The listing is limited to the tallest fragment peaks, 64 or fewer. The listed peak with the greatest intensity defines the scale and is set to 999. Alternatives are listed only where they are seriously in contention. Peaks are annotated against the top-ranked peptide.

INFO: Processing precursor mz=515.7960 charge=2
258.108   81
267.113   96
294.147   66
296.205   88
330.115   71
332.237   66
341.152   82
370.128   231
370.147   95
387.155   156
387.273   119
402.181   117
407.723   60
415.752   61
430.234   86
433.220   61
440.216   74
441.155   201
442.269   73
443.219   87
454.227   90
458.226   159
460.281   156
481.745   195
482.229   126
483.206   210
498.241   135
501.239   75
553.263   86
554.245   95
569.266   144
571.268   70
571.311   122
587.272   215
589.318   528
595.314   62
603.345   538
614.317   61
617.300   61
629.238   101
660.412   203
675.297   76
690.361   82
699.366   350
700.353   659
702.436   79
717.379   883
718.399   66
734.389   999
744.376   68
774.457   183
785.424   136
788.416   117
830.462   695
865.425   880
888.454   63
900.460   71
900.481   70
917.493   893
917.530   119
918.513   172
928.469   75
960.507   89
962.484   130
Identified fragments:
460.281: y4
589.318: y5
717.379: y6
830.462: y7
917.493: y8
442.269: b4
571.311: b5
700.353: b6
699.366: y6-H2O
900.460: y8-NH3
387.155: int. QEE
458.226: int. SLQE
Rank 1: LSLQEEIAK
Conf.: confident, 99%
Lower-ranked matches: nothing close
PTMs: none | Formula: C45H79N11O16 | Mass error: +6.6 ppm | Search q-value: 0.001 | Organism: Homo sapiens | Neutral mass: 1029.577 Da | Termini: one end was not made by the enzyme

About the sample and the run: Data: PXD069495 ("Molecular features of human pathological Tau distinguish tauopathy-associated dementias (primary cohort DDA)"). Source species: Homo sapiens. The sample: material: cerebral cortex; clinical group: Alzheimer disease; extract: sarkosyl-insoluble fraction. Enzyme: trypsin. Instrument: timsTOF Pro.